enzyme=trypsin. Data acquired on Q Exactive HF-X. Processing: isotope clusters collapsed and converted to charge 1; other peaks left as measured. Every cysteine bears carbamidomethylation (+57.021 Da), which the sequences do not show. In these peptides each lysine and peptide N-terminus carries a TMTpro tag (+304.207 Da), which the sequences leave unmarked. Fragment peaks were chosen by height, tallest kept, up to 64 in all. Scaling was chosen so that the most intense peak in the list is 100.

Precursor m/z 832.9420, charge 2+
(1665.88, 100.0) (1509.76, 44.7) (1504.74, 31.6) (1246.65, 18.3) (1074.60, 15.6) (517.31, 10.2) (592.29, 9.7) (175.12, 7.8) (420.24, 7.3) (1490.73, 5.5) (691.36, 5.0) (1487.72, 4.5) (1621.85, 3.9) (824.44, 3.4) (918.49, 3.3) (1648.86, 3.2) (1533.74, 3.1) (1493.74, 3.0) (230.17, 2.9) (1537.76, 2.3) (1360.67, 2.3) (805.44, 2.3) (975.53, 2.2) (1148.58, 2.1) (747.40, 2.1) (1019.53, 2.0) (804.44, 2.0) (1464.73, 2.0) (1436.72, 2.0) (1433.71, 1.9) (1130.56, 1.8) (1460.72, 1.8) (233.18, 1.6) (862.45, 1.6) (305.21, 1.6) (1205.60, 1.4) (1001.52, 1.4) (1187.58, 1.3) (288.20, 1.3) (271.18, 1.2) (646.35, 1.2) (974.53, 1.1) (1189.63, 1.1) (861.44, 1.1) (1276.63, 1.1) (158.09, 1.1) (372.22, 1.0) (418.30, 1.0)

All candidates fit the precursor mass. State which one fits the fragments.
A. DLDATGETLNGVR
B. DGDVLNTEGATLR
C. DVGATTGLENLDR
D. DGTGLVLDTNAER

It is B, DGDVLNTEGATLR. Counting the matched b and y ions gives 2 for A, 16 for B, 2 for C and 2 for D.

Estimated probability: 99%
Fragment matches:
y1-17	158.09
y1	175.12
y2-17	271.18
y2	288.20
whole tag	305.21
y3-17	372.22
b1	420.24
y5	517.31
b3	592.29
y6	646.35
b4	691.36
y7	747.40
b5	804.44
y8	861.44
b6	918.49
y9	974.53
b7-18	1001.52
b7	1019.53
b8-18	1130.56
b8	1148.58
b9-18	1187.58
b9	1205.60
b10	1276.63